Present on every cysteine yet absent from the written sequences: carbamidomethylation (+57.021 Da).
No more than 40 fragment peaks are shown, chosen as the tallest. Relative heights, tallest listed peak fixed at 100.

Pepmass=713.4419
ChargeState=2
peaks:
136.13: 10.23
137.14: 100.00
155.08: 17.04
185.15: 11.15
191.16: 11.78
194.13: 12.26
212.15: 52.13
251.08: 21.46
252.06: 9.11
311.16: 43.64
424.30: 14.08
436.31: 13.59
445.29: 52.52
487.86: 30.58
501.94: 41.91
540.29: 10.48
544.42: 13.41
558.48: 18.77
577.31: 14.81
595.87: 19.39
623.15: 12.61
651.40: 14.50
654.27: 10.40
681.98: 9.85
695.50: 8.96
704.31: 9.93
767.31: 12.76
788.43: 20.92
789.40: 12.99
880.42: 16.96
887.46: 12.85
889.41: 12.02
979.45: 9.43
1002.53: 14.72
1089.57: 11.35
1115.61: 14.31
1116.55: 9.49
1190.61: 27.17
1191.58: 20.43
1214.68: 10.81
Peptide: K[Label:13C(6)15N(2)]VTTTVHNIIVGK[Label:13C(6)15N(2)]
Confidence: 99%
Also possible: none
PTMs: a heavy SILAC label on K1 and a heavy SILAC label on K13 | Chemical formula: C51[13C]12H112N14[15N]4O18 | Calculated mass: 1424.8686 Da | Protein match: Oxysterol-binding protein 1 (OSBP, P22059) | Location: 577-589 | Species: Homo sapiens | Order not shown by the fragments: K1-V2
Explained peaks:
137.14: y1-18
445.29: b8^2
212.15: y2
311.16: y3
501.94: b9^2
1190.61: y11
788.43: y7
1191.58: y11 isotope
595.87: y11^2
558.48: b10^2
155.08: y1
1002.53: b9
651.40: y6
1115.61: b10
424.30: y4
789.40: y7 isotope
887.46: y8
194.13: y2-18
889.41: b8
1089.57: y10
1214.68: b11
704.31: prec-18^2
1116.55: b10 isotope

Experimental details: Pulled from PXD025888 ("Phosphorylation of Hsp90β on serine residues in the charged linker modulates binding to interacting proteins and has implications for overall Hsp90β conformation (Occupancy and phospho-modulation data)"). The sample is from Homo sapiens. These spectra were measured on Orbitrap Fusion. Fragments were measured at unit resolution, so match them within 0.5 m/z.